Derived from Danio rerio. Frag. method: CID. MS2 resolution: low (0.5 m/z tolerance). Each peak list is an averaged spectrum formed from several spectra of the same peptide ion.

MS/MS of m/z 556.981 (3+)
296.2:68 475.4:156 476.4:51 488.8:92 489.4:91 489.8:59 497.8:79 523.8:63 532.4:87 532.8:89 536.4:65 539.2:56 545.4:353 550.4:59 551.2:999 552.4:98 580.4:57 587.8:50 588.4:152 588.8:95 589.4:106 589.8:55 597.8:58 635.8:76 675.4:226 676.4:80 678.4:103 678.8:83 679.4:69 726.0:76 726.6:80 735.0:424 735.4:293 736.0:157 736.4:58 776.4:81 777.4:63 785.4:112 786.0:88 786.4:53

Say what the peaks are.
b(3)-H2O+ at 296.2; y(4)+ at 475.4; y(4)+ 13C at 476.4; b(9)-H2O++ at 488.8; b(9)++ at 497.8; b(10)-H2O++ at 532.4; prec-H2O+++ at 551.2; y(5)+ at 588.4; b(11)++ at 597.8; y(6)+ at 675.4; y(6)+ 13C at 676.4; y(12)++ at 678.4; y(13)++ at 735.0; y(7)+ at 776.4; y(14)++ at 785.4

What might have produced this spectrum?
  VTLLHSQNTSLINTK | 99%

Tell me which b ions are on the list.
b9 and b11.

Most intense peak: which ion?
m/z 551.2 is prec-H2O+++: the whole peptide after loss of water.

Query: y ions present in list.
y4, y5, y6, y7, y12, y13 and y14.